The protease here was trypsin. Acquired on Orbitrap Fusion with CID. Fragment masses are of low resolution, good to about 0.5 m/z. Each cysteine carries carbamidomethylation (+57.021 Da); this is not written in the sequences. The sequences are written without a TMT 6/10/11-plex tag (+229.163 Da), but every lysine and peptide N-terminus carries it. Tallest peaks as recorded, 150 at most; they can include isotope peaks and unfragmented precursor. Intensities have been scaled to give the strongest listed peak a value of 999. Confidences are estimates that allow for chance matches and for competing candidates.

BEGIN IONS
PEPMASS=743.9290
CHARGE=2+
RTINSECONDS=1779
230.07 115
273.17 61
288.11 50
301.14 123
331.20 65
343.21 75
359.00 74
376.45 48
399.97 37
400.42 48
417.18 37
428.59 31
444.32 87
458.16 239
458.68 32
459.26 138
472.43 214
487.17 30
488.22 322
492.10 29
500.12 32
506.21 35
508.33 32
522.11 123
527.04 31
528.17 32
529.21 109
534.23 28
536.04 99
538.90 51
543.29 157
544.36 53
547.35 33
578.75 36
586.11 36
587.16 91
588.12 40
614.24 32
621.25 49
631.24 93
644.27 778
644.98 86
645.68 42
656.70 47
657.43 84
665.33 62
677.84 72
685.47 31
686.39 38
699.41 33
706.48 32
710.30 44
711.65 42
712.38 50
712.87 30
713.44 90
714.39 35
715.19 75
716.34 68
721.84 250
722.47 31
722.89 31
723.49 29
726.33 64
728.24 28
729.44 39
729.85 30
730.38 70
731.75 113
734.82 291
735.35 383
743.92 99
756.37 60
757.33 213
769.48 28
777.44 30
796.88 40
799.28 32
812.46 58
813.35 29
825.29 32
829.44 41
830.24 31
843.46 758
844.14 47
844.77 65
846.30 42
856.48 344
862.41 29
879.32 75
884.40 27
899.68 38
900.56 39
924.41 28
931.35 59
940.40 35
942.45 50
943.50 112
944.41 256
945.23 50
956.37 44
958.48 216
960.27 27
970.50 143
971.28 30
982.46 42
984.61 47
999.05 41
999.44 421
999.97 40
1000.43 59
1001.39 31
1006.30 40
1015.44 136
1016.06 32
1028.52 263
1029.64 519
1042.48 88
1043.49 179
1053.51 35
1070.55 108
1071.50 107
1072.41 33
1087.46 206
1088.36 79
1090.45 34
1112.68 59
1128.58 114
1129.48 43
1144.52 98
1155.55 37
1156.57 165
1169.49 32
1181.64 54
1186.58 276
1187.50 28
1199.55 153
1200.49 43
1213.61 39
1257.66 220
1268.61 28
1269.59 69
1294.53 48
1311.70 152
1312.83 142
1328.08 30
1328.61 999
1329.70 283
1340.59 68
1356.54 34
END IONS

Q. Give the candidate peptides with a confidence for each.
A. AVEDLVNTQIR - 99%

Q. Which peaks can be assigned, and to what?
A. {"644.27": "b4", "843.46": "y7", "856.48": "b6", "734.82": "parent-H2O 2+", "1186.58": "y10", "958.48": "y8", "757.33": "b5", "1087.46": "y9", "1043.49": "a8", "1199.55": "b9", "970.50": "b7", "301.14": "b1", "529.21": "b3", "631.24": "y5", "1088.36": "y9 isotope", "730.38": "y6", "273.17": "a1", "1181.64": "b9-H2O", "288.11": "y2", "712.38": "y6-H2O", "1200.49": "b9 isotope", "1053.51": "b8-H2O", "614.24": "y5-NH3", "1187.50": "y10 isotope"}

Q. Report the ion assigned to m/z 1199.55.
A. m/z 1199.55 is labelled b9, which refers to the first 9 residues (AVEDLVNTQ), charge 1+.

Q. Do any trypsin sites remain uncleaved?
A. Zero missed sites.

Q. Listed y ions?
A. y2, y5, y6, y7, y8, y9 and y10.

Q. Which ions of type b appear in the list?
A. b1, b3, b4, b5, b6, b7 and b9.